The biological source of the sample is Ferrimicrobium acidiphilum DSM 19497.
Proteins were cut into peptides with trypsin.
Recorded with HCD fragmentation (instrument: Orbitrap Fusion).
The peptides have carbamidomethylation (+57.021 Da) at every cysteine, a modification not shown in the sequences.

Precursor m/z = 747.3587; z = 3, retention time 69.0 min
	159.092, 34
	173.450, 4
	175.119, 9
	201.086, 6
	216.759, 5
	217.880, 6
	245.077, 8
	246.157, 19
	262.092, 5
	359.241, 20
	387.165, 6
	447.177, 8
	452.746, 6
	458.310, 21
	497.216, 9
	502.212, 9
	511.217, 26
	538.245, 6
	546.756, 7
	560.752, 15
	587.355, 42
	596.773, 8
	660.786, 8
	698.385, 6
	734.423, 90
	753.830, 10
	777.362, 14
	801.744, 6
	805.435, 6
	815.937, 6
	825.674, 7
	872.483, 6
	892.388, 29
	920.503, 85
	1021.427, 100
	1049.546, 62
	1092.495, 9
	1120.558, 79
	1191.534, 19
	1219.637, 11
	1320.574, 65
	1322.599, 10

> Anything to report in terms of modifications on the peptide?
None to report.

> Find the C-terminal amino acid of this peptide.
Arginine, symbol R.

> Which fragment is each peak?
y1 175.119, y2 246.157, y3 359.241, y4 458.310, y5 587.355, y6 734.423, y7 920.503, y8 1049.546, y10 1219.637, b7 777.362, b8 892.388, b9 1021.427, b9++ 511.217, b10++ 560.752, b11 1191.534, b12 1320.574, b12++ 660.786, b13++ 753.830, b9-H2O++ 502.212, internal AE 201.086, internal DE 245.077, internal AEW 387.165, Imm-W 159.092

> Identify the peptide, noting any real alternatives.
TARDEGFDEVAEWFEVLAR
Match probability: 0.99
Next best: none found

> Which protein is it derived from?
Rubrerythrin-1 (rbr1, A0A0D8FWX3), residues 104 to 122.

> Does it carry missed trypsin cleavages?
Missed sites: 1, after R3.

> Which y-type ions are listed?
y1, y2, y3, y4, y5, y6, y7, y8 and y10.